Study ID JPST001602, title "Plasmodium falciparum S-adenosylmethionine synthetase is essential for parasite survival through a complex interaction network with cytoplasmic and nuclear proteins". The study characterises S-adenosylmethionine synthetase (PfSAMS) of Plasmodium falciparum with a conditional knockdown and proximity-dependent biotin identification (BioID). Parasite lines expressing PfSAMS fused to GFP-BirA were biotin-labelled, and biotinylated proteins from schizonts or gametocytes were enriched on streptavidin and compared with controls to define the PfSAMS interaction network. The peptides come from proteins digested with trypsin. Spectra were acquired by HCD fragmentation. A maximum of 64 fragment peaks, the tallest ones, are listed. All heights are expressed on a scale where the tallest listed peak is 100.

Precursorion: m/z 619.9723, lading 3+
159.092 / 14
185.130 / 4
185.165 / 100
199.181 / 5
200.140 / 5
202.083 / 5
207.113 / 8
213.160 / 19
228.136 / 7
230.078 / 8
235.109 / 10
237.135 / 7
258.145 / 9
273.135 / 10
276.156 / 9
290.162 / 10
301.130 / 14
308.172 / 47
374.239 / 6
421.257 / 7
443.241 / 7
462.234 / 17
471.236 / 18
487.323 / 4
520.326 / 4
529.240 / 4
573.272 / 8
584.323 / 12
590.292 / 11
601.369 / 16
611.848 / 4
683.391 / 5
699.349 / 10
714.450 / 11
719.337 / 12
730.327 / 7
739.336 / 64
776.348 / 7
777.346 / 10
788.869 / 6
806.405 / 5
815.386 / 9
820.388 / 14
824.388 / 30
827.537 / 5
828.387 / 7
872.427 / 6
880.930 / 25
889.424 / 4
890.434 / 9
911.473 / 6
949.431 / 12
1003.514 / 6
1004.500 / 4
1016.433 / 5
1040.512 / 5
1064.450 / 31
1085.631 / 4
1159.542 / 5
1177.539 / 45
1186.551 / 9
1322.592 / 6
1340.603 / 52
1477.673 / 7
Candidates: {"NDEYNHEEIINLNLK": 0.90}
Mods: none
Chemical formula: C80H124N22O29
Calculated mass: 1856.8905 Da
Bonds covered: 9 of 14
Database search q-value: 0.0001
Measured neutral mass: 1856.895 Da
Fragment ions:
- y5, 601.369
- y6, 714.450
- b2, 230.078
- y14 2+, 872.427
- y3, 374.239
- y13-NH3 2+, 806.405
- a2, 202.083
- y7, 827.537
- y9, 1085.631
- y10 2+, 611.848
- y4, 487.323